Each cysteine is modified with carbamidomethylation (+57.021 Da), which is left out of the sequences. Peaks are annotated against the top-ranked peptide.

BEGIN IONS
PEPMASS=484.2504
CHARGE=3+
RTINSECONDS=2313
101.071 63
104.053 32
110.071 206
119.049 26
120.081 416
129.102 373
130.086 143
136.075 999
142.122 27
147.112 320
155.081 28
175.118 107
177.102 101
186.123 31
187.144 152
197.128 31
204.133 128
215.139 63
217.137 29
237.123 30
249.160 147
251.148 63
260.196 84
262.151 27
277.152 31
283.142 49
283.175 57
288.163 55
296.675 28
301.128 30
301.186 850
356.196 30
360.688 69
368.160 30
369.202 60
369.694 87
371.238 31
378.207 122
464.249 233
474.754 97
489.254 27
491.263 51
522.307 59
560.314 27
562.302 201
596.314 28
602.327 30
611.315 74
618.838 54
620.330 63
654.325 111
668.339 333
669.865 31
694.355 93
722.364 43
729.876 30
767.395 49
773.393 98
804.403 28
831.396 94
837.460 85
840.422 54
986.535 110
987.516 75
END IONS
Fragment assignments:
- y1, 147.112
- y2, 204.133
- y3, 301.186
- y4, 464.249
- y5, 611.315
- y6, 668.339
- y7, 831.396
- b2(2+), 129.102
- b7, 840.422
- y1-17, 130.086
- y2-18, 186.123
- y3-18, 283.175
- b5-18, 602.327
- int PG, 155.081
- int YGF, 368.160
- imm. F, 120.081
- imm. Y, 136.075
Top hit: KKDFTYGFYPGK, 0.99
PTMs: none; Chemical formula: C71H99N15O18; Monoisotopic mass: 1449.7293 Da; Precursor error: +0.1 ppm; Intensity explained: 57%; Backbone bonds with an ion: 8 of 11; Protein match: AAA+ ATPase domain-containing protein (A0A7M7G7F1); Precursor neutral mass: 1449.729 Da; Residues the ladder does not order: D3-T5

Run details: The sample is from Nasonia vitripennis. The protease used was trypsin. MS/MS acquired on Q Exactive HF.